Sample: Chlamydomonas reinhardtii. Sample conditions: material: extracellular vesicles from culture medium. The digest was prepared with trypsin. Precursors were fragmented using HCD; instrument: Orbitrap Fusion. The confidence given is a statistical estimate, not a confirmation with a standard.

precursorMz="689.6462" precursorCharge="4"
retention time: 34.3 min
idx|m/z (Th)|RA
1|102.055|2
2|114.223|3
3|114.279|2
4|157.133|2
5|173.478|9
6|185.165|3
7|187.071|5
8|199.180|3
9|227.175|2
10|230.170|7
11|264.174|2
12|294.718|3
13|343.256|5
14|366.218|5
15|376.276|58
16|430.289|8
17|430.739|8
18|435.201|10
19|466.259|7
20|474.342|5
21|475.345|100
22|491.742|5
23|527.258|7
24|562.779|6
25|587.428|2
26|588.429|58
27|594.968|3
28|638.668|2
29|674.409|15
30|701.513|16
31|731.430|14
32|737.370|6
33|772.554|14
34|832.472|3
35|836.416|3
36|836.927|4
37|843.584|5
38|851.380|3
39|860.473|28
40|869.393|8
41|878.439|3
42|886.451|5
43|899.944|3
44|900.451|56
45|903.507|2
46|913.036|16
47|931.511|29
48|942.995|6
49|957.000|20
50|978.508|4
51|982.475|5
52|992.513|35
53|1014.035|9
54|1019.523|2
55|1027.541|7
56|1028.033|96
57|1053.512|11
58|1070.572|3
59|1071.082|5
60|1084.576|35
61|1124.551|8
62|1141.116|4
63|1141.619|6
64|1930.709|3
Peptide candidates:
* (tmt)-ISPFGEAPC(cam)ERPTQIAALLVK(tmt), high
Mods: a TMT 6/10/11-plex tag on the N-terminus, carbamidomethylation on C9 and a TMT 6/10/11-plex tag on K21
Chemical formula: C119[13C]8H209N29[15N]2O34S
Monoisotopic mass: 2754.5508 Da
Intensity explained: 79%
Bonds covered: 15 of 20
Species: Chlamydomonas reinhardtii
Precursor neutral mass: 2754.556 Da
Fragment ions: 102.06 -> Imm-E; 187.07 -> int GE; 199.18 -> int LL-CO; 227.18 -> int LL; 230.17 -> intact tag; 294.72 -> y3^2; 343.26 -> b1; 376.28 -> y1; 430.29 -> b2; 475.35 -> y2; 588.43 -> y3; 674.41 -> b4; 701.51 -> y4; 731.43 -> b5; 737.37 -> b11^2; 772.55 -> y5; 836.42 -> b13^2; 843.58 -> y6; 860.47 -> b6; 900.45 -> b14^2; 913.04 -> y14^2; 931.51 -> b7; 957.00 -> b15^2; 992.51 -> b16^2; 1019.52 -> b17-NH3^2; 1028.03 -> b17^2; 1084.58 -> b18^2; 1141.12 -> b19^2; 1141.62 -> b19^2 M+1